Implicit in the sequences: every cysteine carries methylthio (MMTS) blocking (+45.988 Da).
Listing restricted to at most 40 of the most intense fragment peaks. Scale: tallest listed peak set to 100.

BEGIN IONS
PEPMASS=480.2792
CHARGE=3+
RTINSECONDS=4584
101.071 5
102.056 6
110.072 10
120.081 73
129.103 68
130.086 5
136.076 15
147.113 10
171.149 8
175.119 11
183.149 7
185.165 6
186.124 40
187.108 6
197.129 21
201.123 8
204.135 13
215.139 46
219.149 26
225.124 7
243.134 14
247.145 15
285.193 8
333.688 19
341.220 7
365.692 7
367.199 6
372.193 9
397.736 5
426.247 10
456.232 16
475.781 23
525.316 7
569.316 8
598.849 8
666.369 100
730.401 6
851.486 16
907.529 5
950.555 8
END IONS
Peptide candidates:
* ELFVVGKPIGHSR [99%]
Modifications: none; Formula: C66H107N19O17; Calculated mass: 1437.8092 Da; Matched intensity: 71%; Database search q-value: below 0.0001; Protein match: Pentafunctional AROM polypeptide (ARO1, P08566); Position in protein: 1308-1320; Measured neutral mass: 1437.816 Da
Peak annotations: 175.119 is y1, 456.232 is y4, 569.316 is y5, 666.369 is y6, 333.688 is y6^2, 397.736 is y7^2, 851.486 is y8, 426.247 is y8^2, 950.555 is y9, 475.781 is y9^2, 525.316 is y10^2, 598.849 is y11^2, 243.134 is b2, 225.124 is b2-H2O, 372.193 is b3-H2O, 102.056 is a1, 215.139 is a2, 186.124 is internal-GK, 219.149 is internal-FV-CO, 247.145 is internal-FV, 285.193 is internal-VGK, 110.072 is imm. H, 120.081 is imm. F

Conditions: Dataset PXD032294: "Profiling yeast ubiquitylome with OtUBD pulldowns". Sample species: Saccharomyces cerevisiae. Sample conditions: material: whole cell lysate, affinity pulldown eluate; medium: YPD; time: mid-exponential phase. Cleavage enzyme: trypsin. MS used: Q Exactive.